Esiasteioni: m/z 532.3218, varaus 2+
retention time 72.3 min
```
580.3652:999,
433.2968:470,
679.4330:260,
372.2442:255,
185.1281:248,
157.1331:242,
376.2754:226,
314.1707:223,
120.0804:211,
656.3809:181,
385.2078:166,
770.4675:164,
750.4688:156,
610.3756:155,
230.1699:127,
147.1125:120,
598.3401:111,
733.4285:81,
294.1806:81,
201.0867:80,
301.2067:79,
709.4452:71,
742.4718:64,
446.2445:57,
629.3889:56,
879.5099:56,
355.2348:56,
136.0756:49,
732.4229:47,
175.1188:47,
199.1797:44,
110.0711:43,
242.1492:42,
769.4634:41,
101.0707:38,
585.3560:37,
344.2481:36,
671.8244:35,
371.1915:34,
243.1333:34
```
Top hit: ALEAVFGK[TMT6plex] (0.99)
PTMs: a TMT 6/10/11-plex tag on K8
Calculated monoisotopic mass: 1062.6276 Da
Mass error: +1.3 ppm
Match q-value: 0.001
Measured neutral mass: 1062.629 Da
Order taken from the database: A1-L2
What each peak is: 580.3652 is y3+, 433.2968 is y2+, 679.4330 is y4+, 185.1281 is b2+, 157.1331 is a2+, 376.2754 is y1+, 314.1707 is b3+, 120.0804 is Imm-F, 385.2078 is b4+, 750.4688 is y5+, 230.1699 is intact tag, 201.0867 is int(EA), 879.5099 is y6+, 243.1333 is int(LE)

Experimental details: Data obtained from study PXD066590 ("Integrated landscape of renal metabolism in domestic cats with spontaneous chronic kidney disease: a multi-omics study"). Sample species: Felis catus. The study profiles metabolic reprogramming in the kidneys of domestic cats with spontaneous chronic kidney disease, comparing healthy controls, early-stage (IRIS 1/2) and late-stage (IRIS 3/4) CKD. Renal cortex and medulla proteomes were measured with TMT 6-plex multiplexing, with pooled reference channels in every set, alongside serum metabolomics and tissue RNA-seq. Sample conditions: material: kidney medulla. Proteins were digested with trypsin. What were the spectra measured on? Orbitrap Fusion Lumos.